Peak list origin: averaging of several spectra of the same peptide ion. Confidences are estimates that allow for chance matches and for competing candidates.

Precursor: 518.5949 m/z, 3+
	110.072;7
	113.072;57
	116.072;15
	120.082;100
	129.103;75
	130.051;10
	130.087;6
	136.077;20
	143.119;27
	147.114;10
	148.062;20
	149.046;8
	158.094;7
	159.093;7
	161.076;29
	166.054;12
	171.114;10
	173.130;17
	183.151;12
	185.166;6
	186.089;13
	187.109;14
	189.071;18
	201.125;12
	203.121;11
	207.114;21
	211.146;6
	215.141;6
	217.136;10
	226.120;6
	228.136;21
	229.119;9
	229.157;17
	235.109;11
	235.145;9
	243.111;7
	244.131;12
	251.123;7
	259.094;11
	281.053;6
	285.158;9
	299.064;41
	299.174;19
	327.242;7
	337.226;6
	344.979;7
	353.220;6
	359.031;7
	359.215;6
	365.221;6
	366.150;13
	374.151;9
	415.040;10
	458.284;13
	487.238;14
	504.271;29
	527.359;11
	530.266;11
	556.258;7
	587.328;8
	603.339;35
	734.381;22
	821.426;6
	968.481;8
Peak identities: 120.082 -> imm F | 603.339 -> y5 | 504.271 -> y4 | 161.076 -> a2 | 734.381 -> y6 | 148.062 -> y1 | 299.174 -> internal INA | 189.071 -> b2 | 487.238 -> b5 | 458.284 -> internal MVKV | 366.150 -> internal SFM | 259.094 -> y2-H2O | 130.051 -> y1-H2O | 285.158 -> internal NAV | 968.481 -> y8 | 327.242 -> internal VKV | 359.215 -> internal MVK
Candidate sequences: {"GMINAVSFMVKVEE": "99%"}
Molecular formula: C68H112N16O21S2 | Calculated mass: 1552.7629 Da | Share of listed intensity explained: 37% | Backbone bonds with an ion: 7 of 13 | Source protein: Large ribosomal subunit protein uL30 (rpmD, P0AG51) | Taxon: Escherichia coli

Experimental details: Species of origin: Escherichia coli. The fragmentation method was HCD.